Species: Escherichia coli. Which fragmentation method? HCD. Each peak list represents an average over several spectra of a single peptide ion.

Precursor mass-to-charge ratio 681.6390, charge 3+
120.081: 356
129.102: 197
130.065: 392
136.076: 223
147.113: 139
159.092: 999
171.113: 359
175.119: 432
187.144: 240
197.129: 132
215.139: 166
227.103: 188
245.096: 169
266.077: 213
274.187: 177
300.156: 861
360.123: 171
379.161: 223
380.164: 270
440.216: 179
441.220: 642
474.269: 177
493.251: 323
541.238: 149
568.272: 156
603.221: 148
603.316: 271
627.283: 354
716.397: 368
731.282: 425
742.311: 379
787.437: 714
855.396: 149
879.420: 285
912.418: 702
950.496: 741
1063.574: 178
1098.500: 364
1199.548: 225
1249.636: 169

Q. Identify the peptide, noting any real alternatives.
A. PM(+15.99)DGWQITWGLDADHER
Chance of being right: 99%
Close rivals: none found

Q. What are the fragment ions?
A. 175.119 [y1], 441.220 [y3], 627.283 [y5], 742.311 [y6], 855.396 [y7], 912.418 [y8], 1098.500 [y9], 1199.548 [y10], 245.096 [b2], 360.123 [b3], 603.221 [b5], 731.282 [b6], 541.238 [y9-NH3++], 171.113 [internal GL], 187.144 [internal IT-CO], 197.129 [internal IT-H2O], 215.139 [internal IT], 300.156 [internal LDA], 159.092 [imm W]

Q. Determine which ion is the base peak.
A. The identity of the m/z 159.092 peak is imm W: the immonium ion of tryptophan.